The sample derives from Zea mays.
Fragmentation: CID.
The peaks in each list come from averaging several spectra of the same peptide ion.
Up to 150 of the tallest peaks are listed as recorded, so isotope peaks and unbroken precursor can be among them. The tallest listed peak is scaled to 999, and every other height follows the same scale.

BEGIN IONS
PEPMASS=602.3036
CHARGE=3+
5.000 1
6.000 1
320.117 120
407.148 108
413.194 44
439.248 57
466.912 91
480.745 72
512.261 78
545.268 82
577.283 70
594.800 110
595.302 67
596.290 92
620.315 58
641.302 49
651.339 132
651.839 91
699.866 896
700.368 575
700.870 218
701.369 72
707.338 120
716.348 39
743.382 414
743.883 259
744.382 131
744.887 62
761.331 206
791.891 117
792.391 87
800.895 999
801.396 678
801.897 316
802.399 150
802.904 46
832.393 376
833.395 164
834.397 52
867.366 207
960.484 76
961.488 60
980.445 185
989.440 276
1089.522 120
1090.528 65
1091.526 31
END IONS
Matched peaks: y15++ 800.895, y13++ 699.866, y15++ isotope 801.396, y13++ isotope 700.368, y14++ 743.382, y8 832.393, y15++ 2nd isotope 801.897, y14++ isotope 743.883, y13++ 2nd isotope 700.870, y8 isotope 833.395, y15++ 3rd isotope 802.399, y12++ 651.339, y14++ 2nd isotope 744.382, y10 1089.522, b3 320.117, y15-H2O++ 791.891, y11++ 594.800, b4 407.148, parent-H2O+++ 596.290, y12++ isotope 651.839, y15-H2O++ isotope 792.391, y10++ 545.268, y9 960.484, y9++ 480.745, y13++ 3rd isotope 701.369, y11++ isotope 595.302, y10 isotope 1090.528, y14++ 3rd isotope 744.887, y9 isotope 961.488, y6 620.315, internal PLVE 439.248, y8 2nd isotope 834.397, internal DSPL 413.194, b7 716.348, y10 2nd isotope 1091.526
Call: GFDSPLVEKPDTASDVK - 99%
Elemental formula: C79H125N19O29; Calculated monoisotopic mass: 1803.8891 Da; Matched intensity: 84%; Bonds covered: 9 of 16; Residues whose order the peaks leave open: G1-F2, P10-D11, T12-K17